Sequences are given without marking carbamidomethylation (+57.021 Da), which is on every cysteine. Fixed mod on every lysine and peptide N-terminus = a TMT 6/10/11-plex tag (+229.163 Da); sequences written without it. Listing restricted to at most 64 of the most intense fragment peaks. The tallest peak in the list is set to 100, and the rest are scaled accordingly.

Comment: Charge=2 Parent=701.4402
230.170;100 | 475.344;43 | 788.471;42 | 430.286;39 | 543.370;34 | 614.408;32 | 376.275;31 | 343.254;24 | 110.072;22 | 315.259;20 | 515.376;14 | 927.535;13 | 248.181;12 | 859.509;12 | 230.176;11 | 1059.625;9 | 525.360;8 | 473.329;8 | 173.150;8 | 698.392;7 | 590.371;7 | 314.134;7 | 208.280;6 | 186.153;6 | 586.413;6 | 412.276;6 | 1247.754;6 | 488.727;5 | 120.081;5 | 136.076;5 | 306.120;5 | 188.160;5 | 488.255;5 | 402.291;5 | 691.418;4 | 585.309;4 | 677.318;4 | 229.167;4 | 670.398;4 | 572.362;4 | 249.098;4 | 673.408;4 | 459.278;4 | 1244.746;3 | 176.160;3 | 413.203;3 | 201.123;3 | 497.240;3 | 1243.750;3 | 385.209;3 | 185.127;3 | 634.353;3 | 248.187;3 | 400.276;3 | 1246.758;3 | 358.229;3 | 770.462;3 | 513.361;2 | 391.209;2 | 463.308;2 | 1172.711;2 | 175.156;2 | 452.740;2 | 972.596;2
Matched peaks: 185.127 = internal LA, 201.123 = internal SL, 230.170 = intact tag, 314.134 = internal PTD, 315.259 = a1, 343.254 = b1, 376.275 = y1, 402.291 = a2, 412.276 = b2-H2O, 413.203 = internal PTDV, 430.286 = b2, 475.344 = y2, 515.376 = a3, 525.360 = b3-H2O, 543.370 = b3, 572.362 = y3-H2O, 586.413 = a4, 590.371 = y3, 614.408 = b4, 673.408 = y4-H2O, 691.418 = y4, 770.462 = y5-H2O, 788.471 = y5, 859.509 = y6, 927.535 = b7, 972.596 = y7, 1059.625 = y8
Hits:
#1 ISLAPTDVK (99%)
PTMs: only the fixed ones
Elemental formula: C58[13C]8H114N12[15N]2O18
Monoisotopic mass: 1400.8645 Da
Mass error: +1.0 ppm
Source protein: Ataxin-2-like protein (ATXN2L, Q8WWM7)
Location: 499-507
Neutral mass: 1400.866 Da
Order taken from the database: none

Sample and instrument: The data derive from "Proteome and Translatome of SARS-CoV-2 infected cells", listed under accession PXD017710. The sample under study is from Homo sapiens. Experimental condition: run type: fraction series; material: cells; fraction: 5. Proteolytic enzyme: trypsin. The spectra come from Q Exactive HF, and fragmentation was by HCD.